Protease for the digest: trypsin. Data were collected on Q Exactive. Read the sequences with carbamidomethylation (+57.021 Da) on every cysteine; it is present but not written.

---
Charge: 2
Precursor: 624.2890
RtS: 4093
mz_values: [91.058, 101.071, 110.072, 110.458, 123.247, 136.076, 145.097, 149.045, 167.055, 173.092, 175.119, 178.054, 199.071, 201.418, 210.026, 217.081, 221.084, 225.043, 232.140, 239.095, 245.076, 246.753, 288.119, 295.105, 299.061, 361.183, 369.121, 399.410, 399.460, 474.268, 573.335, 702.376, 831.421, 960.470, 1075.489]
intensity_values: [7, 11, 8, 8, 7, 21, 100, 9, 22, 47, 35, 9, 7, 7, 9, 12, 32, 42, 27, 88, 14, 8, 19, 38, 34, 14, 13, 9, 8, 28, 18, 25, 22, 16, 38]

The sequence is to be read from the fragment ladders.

The precursor sits at m/z 624.2890 with charge 2+, so the neutral mass is 1246.563 Da.

Stepping through the y ions from the C-terminus, beginning from water plus a proton (19.018):
y1 175.119: +156.101 = R
y2 232.140: +57.021 = G
y3 361.183: +129.043 = E
y4 474.268: +113.085 = L/I
y5 573.335: +99.067 = V
y6 702.376: +129.041 = E
y7 831.421: +129.045 = E
y8 960.470: +129.049 = E
y9 1075.489: +115.019 = D
Delta mass, final y ion to intact peptide (MH+): 172.08 = a gap (could be A + T, in either order)

The b ladder begins at 1.007 (a proton) and is read from the N-terminus:
b2 173.092: +172.085 = a gap (could be A + T, in either order)
b3 288.119: +115.027 = D

Together the steps give {172.085}DEEEVLEGR, with each open stretch written as its mass. Read L as L or I.

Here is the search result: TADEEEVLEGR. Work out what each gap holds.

Gap 172.085 -> TA (172.085)
The peptide's calculated mass is 1246.568 Da.

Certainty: firm, 99%
Peak labels: a2 = 145.10 | b2 = 173.09 | y1 = 175.12 | internal DE-CO = 217.08 | y2 = 232.14 | internal DE = 245.08 | b3 = 288.12 | y3 = 361.18 | y4 = 474.27 | y5 = 573.34 | y6 = 702.38 | y7 = 831.42 | y8 = 960.47 | y9 = 1075.49